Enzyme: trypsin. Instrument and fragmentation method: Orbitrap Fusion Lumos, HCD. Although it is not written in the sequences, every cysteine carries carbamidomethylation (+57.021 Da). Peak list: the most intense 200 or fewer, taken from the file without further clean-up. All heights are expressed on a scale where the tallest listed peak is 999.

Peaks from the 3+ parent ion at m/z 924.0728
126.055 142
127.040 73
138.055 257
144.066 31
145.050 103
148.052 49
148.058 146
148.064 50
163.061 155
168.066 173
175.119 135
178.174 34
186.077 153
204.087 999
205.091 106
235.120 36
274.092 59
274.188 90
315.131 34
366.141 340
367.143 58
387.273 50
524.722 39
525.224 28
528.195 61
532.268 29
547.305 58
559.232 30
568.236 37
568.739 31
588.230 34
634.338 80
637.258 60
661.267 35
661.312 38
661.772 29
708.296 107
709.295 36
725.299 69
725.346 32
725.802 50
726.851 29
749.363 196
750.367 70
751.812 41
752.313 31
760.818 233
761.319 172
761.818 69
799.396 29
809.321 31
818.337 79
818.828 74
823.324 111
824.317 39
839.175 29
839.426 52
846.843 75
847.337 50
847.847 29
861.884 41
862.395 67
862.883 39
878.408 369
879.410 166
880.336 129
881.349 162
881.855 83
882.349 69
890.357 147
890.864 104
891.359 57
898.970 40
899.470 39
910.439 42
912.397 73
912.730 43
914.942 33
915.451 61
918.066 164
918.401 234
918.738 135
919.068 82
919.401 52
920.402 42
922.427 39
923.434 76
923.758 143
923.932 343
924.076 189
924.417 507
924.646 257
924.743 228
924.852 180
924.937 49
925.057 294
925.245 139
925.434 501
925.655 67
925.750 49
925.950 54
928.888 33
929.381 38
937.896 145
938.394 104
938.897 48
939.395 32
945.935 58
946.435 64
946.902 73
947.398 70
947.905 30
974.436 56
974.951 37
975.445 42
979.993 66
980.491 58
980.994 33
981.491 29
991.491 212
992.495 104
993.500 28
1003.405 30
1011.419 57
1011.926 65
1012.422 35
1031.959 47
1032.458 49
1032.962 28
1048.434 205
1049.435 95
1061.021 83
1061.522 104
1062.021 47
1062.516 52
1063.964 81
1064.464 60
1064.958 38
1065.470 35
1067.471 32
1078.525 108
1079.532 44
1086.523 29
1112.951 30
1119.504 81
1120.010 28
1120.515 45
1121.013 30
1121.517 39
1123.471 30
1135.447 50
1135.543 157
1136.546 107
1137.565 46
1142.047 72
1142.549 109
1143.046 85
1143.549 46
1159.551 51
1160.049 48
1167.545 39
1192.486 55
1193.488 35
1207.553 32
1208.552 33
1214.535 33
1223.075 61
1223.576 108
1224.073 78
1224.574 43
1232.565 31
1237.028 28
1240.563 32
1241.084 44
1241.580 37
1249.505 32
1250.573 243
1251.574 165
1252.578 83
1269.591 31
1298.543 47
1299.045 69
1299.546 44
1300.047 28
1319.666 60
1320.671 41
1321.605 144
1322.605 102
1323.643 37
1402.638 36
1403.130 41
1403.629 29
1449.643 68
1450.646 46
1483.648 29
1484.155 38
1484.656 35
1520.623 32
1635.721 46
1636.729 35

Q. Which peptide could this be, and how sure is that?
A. HPSDEAAN[+0.9840]GPASGEQADGSLEDSCIVR 0.99

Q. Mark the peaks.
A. y1 175.119, b2 235.120, y2 274.188, int GEQ 315.131, y3 387.273, b11++ 524.722, b11++ M+1 525.224, y4 547.305, b12-H2O++ 559.232, b12++ 568.236, b12++ M+1 568.739, b13-NH3++ 588.230, y5 634.338, b6 637.258, b14++ 661.267, y12++ 661.312, b14++ M+1 661.772, b7 708.296, b7 M+1 709.295, b15++ 725.299, y13++ 725.346, b15++ M+1 725.802, y6 749.363, y6 M+1 750.367, b16-H2O++ 751.812, b16-H2O++ M+1 752.313, b16++ 760.818, b16++ M+1 761.319, b16++ M+2 761.818, b17-H2O++ 809.321, b17++ 818.337, b8 823.324, b18++ 846.843, y16++ 861.884, y7 878.408, y7 M+1 879.410, b9 880.336, b19-H2O++ 881.349, b19-H2O++ M+1 881.855, b19-H2O++ M+2 882.349, b19++ 890.357, b19++ M+1 890.864, b19++ M+2 891.359, precursor-H2O+++ 918.066, precursor-H2O+++ M+1 918.401, precursor-H2O+++ M+2 918.738, precursor-H2O+++ M+3 919.068, b20-H2O++ 937.896, b20-H2O++ M+1 938.394, b20-H2O++ M+2 938.897, b20-H2O++ M+3 939.395, y18++ 945.935, y18++ M+1 946.435, b20++ 946.902, b20++ M+1 947.398, b20++ M+2 947.905, y19++ 974.436, y8 991.491, y8 M+1 992.495, y8 M+2 993.500, b21++ 1011.419, b21++ M+1 1011.926, b21++ M+2 1012.422, y20++ 1031.959, y20++ M+1 1032.458, y20++ M+2 1032.962, b11 1048.434, b11 M+1 1049.435, y21++ 1067.471, y9 1078.525, y9 M+1 1079.532, y10 1135.543, y10 M+1 1136.546, b13 1192.486, b13 M+1 1193.488, y11-H2O 1232.565, y11 1250.573, y11 M+1 1251.574, y11 M+2 1252.578, b26++ 1298.543, b26++ M+1 1299.045, b26++ M+2 1299.546, b26++ M+3 1300.047, y12 1321.605, y12 M+1 1322.605, b16 1520.623, y15 1635.721, y15 M+1 1636.729

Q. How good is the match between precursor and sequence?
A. By calculation the m/z is 924.0667, which means an error of +6.6 ppm.

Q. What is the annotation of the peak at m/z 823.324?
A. The ion b8 gives the peak at m/z 823.324; it corresponds to the first 8 residues (HPSDEAAN), charge 1+.